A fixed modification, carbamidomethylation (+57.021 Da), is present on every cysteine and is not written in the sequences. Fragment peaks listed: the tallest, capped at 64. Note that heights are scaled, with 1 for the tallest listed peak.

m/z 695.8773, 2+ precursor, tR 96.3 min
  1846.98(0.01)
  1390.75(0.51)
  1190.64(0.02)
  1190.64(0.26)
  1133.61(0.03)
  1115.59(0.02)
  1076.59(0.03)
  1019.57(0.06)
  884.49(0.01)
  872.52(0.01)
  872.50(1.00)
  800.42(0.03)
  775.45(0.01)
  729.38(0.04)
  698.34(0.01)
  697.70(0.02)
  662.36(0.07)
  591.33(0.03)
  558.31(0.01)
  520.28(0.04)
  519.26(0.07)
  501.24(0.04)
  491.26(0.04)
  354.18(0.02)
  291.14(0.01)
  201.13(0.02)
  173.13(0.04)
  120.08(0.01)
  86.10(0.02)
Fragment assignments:
y5 591.33
y6 662.36
y7 775.45
y8 872.50
y9 1019.57
y10 1076.59
y11 1133.61
y12 1190.64
b2 201.13
b6 519.26
b8 729.38
b9 800.42
b12 1115.59
y11-H2O^2 558.31
b5-H2O 354.18
b6-H2O 501.24
a2 173.13
a6 491.26
prec 1390.75
imm(L/I) 86.10
imm(F) 120.08
Rank 1: SLGGGFPIAAMLTR
Estimated confidence: very strong, 99%
Mods: none
Molecular formula: C62H103N17O17S
Theoretical neutral mass: 1389.7439 Da
Mass error: -2.7 ppm
Share of listed intensity explained: 94%
Backbone bonds with an ion: 9 of 13
Precursor neutral mass: 1389.740 Da
Residues the ladder does not order: S1-L2, A10-L12, T13-R14

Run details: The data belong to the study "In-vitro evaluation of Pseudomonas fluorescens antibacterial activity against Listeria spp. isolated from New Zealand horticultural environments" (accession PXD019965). The sample under study is from Pseudomonas fluorescens. Pseudomonas fluorescens isolates from an apple packhouse that inhibit Listeria on solid media were profiled by whole-cell lysate proteomics to compare secretion system proteins, especially the type VI secretion system, among strains. Four strains were analysed. Sample conditions: material: cells; medium: BHI broth; time: 24 h growth; extract: whole-cell lysate, tryptic digest. Peptides were produced with trypsin as the protease. Measurements were performed with TripleTOF 6600 as the instrument.